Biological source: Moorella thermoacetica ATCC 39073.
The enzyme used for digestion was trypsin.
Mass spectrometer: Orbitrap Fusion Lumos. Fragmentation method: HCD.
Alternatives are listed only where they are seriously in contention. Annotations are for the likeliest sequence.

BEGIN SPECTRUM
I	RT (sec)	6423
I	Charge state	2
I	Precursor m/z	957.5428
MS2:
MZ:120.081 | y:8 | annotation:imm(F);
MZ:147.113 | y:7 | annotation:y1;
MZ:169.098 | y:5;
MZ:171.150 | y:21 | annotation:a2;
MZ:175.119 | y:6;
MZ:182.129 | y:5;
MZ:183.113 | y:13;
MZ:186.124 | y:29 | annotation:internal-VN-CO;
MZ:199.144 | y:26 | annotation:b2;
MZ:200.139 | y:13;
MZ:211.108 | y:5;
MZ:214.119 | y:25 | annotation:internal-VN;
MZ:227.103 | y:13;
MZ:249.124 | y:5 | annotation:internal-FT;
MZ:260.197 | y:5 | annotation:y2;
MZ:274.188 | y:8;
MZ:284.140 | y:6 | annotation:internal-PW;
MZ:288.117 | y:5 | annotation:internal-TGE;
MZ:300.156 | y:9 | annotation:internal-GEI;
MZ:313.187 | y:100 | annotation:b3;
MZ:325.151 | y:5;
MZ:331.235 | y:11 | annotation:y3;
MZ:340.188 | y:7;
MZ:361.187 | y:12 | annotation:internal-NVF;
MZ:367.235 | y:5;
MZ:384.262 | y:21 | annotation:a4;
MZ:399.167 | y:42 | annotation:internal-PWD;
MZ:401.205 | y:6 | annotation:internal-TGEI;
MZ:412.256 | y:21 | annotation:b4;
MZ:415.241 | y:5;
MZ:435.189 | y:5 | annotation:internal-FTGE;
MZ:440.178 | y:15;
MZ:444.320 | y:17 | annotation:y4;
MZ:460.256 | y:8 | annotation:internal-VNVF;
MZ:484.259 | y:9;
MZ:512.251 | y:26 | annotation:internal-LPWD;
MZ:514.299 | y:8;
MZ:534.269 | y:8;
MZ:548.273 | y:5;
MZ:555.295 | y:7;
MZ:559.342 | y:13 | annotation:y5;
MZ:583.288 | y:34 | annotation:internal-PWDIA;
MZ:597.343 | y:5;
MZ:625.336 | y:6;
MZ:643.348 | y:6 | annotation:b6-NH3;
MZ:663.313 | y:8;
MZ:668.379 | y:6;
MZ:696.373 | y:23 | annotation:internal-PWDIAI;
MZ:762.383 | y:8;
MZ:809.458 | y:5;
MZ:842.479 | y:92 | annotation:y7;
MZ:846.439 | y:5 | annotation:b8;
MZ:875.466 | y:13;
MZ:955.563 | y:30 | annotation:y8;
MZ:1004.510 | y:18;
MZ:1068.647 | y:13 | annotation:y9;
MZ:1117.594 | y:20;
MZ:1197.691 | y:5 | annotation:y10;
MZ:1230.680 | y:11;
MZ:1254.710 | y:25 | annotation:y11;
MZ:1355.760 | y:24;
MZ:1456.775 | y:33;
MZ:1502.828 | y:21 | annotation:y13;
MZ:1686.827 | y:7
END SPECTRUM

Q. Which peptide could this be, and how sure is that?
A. VVNVFTGEILPWDIAIK
Posterior probability: 0.99

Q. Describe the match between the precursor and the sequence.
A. By calculation the m/z is 957.5404, which means an error of +2.5 ppm.

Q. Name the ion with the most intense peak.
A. m/z 313.187 is labelled b3, which refers to the first 3 residues (VVN), charge 1+.